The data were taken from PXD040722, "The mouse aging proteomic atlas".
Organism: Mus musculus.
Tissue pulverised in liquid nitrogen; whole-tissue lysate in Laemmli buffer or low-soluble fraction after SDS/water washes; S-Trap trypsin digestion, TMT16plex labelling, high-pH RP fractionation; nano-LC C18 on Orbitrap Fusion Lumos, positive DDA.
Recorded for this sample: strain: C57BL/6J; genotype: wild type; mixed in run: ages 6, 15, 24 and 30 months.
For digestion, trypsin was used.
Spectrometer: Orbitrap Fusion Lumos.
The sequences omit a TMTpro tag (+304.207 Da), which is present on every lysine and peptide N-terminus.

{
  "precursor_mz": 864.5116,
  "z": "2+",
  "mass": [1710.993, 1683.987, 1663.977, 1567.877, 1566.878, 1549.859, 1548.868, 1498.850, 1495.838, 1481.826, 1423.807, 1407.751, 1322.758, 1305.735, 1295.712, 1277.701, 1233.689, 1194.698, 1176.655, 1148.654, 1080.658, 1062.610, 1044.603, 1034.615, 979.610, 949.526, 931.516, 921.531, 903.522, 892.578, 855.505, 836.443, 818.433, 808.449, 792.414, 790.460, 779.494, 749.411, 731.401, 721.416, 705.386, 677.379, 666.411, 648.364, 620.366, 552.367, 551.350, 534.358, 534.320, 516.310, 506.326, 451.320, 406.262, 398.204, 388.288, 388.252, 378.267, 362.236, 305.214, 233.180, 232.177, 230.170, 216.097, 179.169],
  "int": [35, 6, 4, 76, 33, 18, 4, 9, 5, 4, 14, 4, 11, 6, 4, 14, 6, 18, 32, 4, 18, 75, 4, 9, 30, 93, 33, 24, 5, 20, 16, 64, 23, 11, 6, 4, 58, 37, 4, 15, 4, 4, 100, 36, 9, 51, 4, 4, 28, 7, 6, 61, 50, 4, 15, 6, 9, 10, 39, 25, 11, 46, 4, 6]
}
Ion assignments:
  451.32 y1
  552.37 y2
  666.41 y3
  779.49 y4
  892.58 y5
  979.61 y6
  1080.66 y7
  1194.70 y8
  1322.76 y9
  406.26 b1
  534.32 b2
  648.36 b3
  749.41 b4
  836.44 b5
  949.53 b6
  1062.61 b7
  1176.66 b8
  1277.70 b9
  534.36 y2-H2O
  1305.74 y9-NH3
  516.31 b2-H2O
  731.40 b4-H2O
  818.43 b5-H2O
  931.52 b6-H2O
  1044.60 b7-H2O
  378.27 a1
  506.33 a2
  620.37 a3
  721.42 a4
  808.45 a5
  921.53 a6
  1034.62 a7
  1148.65 a8
  855.51 precursor-H2O²⁺
  216.10 int(NT)
  305.21 cleaved tag
Best candidate: TQNTSLINTK
Posterior probability: 99%
Modified residues: only the fixed ones
Calculated mass: 1727.0074 Da
Precursor mass error: +0.7 ppm
Intensity explained: 73%
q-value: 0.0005
Observed mass: 1727.009 Da